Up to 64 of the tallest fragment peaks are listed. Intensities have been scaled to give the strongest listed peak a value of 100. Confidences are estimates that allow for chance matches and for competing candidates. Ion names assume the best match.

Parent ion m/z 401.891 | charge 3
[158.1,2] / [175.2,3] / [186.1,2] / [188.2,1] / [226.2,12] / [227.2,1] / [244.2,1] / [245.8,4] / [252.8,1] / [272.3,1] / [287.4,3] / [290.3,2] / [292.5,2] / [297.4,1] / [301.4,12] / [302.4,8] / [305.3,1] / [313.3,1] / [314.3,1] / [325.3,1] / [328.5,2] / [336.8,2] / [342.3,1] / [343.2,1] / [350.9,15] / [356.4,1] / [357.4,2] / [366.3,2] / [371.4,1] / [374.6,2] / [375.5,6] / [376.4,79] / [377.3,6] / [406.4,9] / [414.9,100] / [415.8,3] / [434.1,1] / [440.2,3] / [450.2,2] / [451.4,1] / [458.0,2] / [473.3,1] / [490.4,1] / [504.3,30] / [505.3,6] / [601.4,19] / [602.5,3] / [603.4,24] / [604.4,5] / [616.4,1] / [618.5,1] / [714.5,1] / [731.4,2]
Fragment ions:
  175.2 y1
  290.3 y2
  504.3 y4
  603.4 y5
  414.9 y7²⁺
  376.4 b1
  601.4 b3
  301.4 b3²⁺
  350.9 b4²⁺
  377.3 b1+i
  505.3 y4+i
  602.5 b3+i
  604.4 y5+i
Peptide call: (+304.21)-APQVDVDR, probability 99%
PTMs: an iTRAQ 8-plex tag on the N-terminus
Molecular formula: C44[13C]7H86N15[15N]O17
Matched intensity: 77%
Bond coverage: 5 of 7
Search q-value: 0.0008
Source protein: Glycine--tRNA ligase (Gars1, Q5I0G4)
Order not shown by the fragments: P2-Q3, D5-V6

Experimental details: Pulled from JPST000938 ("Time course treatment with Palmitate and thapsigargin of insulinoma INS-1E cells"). Material from Rattus rattus was analysed. Sample details: material: INS-1E insulinoma cells; strain: INS-1E. Cleaved with trypsin. Precursors were fragmented using CID; instrument: LTQ Orbitrap Velos. Low-resolution MS/MS; allow 0.5 m/z on fragment masses.